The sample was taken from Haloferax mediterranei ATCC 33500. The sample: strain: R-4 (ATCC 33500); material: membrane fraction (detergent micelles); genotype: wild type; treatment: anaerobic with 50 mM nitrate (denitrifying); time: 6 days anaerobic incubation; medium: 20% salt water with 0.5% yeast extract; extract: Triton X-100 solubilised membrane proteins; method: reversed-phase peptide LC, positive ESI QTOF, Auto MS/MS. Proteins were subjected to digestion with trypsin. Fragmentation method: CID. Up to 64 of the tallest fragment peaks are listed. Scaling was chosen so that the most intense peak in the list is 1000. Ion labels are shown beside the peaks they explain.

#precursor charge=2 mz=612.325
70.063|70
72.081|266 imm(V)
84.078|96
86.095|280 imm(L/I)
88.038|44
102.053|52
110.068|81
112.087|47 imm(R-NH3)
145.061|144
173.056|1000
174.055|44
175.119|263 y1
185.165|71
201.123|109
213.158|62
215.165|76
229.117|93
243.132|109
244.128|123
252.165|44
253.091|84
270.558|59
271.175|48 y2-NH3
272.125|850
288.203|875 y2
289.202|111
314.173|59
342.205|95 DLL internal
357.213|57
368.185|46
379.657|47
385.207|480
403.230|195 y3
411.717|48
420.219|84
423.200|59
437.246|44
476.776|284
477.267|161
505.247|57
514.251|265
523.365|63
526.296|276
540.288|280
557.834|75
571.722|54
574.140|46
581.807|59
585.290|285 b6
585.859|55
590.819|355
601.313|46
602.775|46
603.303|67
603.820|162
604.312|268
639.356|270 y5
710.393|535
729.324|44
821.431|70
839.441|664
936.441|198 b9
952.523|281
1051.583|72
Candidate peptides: {"AGDLLDHVDLR": "toss-up", "AGDLLDHVLDR": "long shot"}
Observed mass: 1222.635 Da